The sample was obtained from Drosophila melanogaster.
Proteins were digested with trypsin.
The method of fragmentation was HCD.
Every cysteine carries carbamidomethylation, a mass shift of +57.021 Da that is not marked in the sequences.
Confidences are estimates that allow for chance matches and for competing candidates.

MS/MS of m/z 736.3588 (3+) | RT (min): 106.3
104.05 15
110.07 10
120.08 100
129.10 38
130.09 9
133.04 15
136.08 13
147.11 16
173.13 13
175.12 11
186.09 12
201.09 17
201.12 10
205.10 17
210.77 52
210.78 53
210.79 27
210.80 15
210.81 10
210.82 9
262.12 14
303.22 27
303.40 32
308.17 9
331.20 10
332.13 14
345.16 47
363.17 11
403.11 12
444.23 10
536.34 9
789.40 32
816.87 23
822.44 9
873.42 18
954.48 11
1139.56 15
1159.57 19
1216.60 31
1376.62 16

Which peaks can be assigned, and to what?
147.11 y1 +K, 303.22 y2 +R, 789.40 y6, 1159.57 y9 +PCI, 1216.60 y10 +G, 1376.62 y11 +C, 816.87 y14++ +ANA, 873.42 y15++ +L, 205.10 b2 +FG, 262.12 b3 +G, 363.17 b4 +T, 129.10 y1-H2O, 130.09 y1-NH3, 345.16 b4-H2O, 444.23 b5-H2O, 173.13 int(TV-CO), 186.09 int(AN), 201.12 int(TV), 120.08 Imm-F, 133.04 Imm-C(cam)

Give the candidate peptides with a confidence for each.
FGGTVLANACGPCIGQWDRK
Confidence in the match: 99%